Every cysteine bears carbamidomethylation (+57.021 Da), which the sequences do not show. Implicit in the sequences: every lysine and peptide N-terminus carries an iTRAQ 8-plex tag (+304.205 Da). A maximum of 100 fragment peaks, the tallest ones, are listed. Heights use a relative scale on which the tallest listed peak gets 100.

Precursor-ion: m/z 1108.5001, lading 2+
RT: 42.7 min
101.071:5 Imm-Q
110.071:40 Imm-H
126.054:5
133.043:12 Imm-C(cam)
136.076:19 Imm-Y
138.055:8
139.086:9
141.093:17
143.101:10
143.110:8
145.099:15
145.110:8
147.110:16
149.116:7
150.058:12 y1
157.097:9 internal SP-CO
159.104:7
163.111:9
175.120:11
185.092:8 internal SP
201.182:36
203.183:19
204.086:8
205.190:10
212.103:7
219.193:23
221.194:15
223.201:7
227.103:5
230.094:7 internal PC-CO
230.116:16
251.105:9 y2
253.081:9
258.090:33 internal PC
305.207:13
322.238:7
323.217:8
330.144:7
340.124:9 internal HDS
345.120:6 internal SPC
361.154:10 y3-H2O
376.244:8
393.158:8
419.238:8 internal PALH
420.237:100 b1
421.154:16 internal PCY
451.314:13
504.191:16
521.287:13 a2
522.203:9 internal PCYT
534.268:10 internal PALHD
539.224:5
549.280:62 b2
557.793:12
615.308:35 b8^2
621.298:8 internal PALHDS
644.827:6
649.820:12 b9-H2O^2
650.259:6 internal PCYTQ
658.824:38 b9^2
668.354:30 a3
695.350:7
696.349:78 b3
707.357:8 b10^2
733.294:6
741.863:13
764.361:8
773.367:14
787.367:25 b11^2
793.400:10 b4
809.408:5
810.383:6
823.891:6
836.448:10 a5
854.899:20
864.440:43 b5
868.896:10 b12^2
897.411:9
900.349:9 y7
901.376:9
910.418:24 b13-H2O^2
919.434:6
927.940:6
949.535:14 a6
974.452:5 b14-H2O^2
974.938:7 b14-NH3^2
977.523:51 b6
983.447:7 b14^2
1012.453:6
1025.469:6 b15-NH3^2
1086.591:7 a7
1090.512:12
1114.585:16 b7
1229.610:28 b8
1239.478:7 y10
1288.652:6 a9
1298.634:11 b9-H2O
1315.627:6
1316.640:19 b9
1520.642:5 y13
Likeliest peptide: DEFPALHDSPCYTQTM
Estimated confidence: 99%
Modified residues: only the fixed ones
Elemental formula: C89[13C]7H142N23[15N]O32S2
Monoisotopic mass: 2214.9869 Da
Mass error: -0.5 ppm
Intensity explained: 64%
Organism: Penaeus vannamei
Specificity: one end was not made by the enzyme
Order not fixed by the main ion series: T13-Q14

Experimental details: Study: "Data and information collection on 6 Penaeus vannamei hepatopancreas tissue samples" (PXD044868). Taxonomy: Penaeus vannamei. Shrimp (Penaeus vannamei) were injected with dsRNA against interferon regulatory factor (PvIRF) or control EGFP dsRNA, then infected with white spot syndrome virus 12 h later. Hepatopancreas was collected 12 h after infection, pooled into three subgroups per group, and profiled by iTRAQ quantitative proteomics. Conditions of this sample: material: hepatopancreas; treatment: white spot syndrome virus infection; time: 12 h post infection. Peptides were generated by digestion with trypsin. The instrument in this experiment was Q Exactive HF.